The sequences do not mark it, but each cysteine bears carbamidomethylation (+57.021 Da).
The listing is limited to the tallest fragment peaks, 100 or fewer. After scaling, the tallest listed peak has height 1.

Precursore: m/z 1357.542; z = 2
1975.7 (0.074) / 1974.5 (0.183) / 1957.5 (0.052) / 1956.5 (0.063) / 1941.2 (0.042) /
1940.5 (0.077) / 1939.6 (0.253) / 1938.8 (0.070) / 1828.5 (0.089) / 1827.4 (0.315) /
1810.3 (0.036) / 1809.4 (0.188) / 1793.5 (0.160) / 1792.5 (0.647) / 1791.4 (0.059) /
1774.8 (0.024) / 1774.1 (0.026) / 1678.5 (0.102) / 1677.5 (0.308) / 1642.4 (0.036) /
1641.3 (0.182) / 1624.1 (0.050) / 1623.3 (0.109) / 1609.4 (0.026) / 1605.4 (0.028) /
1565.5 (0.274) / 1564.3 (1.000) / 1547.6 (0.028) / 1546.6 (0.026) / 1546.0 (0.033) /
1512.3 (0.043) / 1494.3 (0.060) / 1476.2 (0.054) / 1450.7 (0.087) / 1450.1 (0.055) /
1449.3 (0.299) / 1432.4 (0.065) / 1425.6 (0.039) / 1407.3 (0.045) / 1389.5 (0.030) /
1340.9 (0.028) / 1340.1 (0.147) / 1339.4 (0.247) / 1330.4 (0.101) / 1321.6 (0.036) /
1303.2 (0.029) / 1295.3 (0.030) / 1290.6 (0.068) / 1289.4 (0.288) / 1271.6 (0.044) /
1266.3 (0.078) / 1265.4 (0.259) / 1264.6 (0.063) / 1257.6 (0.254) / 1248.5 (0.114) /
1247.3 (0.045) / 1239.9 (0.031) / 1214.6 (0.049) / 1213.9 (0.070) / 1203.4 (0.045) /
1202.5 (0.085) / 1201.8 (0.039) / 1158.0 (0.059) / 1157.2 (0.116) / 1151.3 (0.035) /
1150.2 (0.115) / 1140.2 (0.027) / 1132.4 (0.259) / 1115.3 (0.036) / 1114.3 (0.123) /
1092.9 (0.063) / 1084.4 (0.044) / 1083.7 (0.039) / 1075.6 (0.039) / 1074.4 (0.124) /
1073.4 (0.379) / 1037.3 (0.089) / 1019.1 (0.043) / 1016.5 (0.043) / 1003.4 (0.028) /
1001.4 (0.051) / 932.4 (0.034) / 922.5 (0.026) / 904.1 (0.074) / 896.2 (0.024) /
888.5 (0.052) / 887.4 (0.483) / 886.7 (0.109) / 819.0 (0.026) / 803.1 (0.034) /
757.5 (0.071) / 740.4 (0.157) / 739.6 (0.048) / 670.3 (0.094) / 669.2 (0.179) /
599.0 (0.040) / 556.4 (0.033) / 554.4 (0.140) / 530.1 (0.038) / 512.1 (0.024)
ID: AESLEGTSFDIDCSEGEFADYDEK
Estimated confidence: 99%
Runners-up: none in contention
Formula: C114H164N26O49S
Explained intensity: 75%
Bond coverage: 15 of 23
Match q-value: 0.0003
Observed mass: 2713.069 Da
Interpreted peaks: b5-H2O at 512.1, b5 at 530.1, y5 at 669.2, y5 iso1 at 670.3, y6 at 740.4, y7 at 887.4, y7 iso1 at 888.5, b9-H2O at 904.1, b10 at 1037.3, y9 at 1073.4, y9 iso1 at 1074.4, y19(2+) at 1092.9, b11-H2O at 1132.4, b11 at 1150.2, b11 iso1 at 1151.3, y20(2+) at 1157.2, y10 at 1202.5, y10 iso1 at 1203.4, y21(2+) at 1213.9, b12-H2O at 1247.3, y22(2+) at 1257.6, b12 at 1265.4, b12 iso1 at 1266.3, y11 at 1289.4, b13-H2O at 1407.3, b13 at 1425.6, y12-NH3 at 1432.4, y12 at 1449.3, b14-H2O at 1494.3, b14 at 1512.3, y13 at 1564.3, y13 iso1 at 1565.5, b15-H2O at 1623.3, b15-H2O iso1 at 1624.1, b15 at 1641.3, b15 iso1 at 1642.4, y14 at 1677.5, y14 iso1 at 1678.5, y15 at 1792.5, y15 iso1 at 1793.5, b17-H2O at 1809.4, b17-H2O iso1 at 1810.3, b17 at 1827.4, b17 iso1 at 1828.5, y16 at 1939.6, y16 iso1 at 1940.5, b18-H2O at 1956.5, b18-H2O iso1 at 1957.5, b18 at 1974.5, b18 iso1 at 1975.7

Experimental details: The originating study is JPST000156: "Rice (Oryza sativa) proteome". Sample organism: Oryza sativa. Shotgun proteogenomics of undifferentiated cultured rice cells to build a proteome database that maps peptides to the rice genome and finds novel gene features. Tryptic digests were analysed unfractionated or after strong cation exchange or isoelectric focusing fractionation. Conditions of this sample: material: undifferentiated cultured cells; extract: tryptic digest; fraction: IEF fraction 1. Proteolysis: trypsin. These spectra were measured on LTQ Orbitrap. Expect fragment mass errors of up to 0.5 m/z.